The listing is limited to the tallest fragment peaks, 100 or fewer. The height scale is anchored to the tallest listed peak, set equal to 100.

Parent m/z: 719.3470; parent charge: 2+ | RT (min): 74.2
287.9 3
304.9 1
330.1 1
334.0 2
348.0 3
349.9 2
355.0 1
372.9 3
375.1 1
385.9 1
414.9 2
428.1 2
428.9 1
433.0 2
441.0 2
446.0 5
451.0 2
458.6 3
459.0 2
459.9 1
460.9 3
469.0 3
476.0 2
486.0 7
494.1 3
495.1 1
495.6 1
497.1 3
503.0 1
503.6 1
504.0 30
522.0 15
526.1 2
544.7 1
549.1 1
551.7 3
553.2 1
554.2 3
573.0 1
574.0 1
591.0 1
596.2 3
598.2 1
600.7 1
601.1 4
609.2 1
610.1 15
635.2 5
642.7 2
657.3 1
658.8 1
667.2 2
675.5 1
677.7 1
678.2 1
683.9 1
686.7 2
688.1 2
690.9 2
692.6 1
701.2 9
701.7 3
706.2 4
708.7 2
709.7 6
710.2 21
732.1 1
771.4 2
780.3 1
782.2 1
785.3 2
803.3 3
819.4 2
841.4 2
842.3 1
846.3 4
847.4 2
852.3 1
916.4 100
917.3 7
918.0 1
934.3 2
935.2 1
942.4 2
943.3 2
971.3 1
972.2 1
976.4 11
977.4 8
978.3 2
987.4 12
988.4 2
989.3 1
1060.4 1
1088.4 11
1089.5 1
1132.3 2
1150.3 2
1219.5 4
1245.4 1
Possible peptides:
  SMMTAPIAMTDLR [very high]
Modifications: none
Chemical formula: C59H104N16O19S3
Calculated mass: 1436.6826 Da
Share of listed intensity explained: 60%
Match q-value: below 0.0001
Neutral mass: 1436.679 Da
Fragment matches:
  287.9 y2
  635.2 y5
  706.2 y6
  916.4 y8
  458.6 y8(2+)
  987.4 y9
  1088.4 y10
  1219.5 y11
  610.1 y11(2+)
  349.9 b3
  451.0 b4
  522.0 b5
  803.3 b8
  934.3 b9
  433.0 b4-18
  504.0 b5-18
  601.1 b6-18
  785.3 b8-18
  710.2 parent-18(2+)
  917.3 y8 13C
  935.2 b9 13C
  988.4 y9 13C
  1089.5 y10 13C

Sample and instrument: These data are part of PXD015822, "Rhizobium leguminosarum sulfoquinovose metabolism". Taxon: Rhizobium cf. leguminosarum. Conditions of this sample: material: whole cell lysate; treatment: sulfoquinovose. The protein sample was treated with trypsin for digestion. Instrument = LTQ Orbitrap Elite; fragmentation = CID. Expect fragment mass errors of up to 0.5 m/z.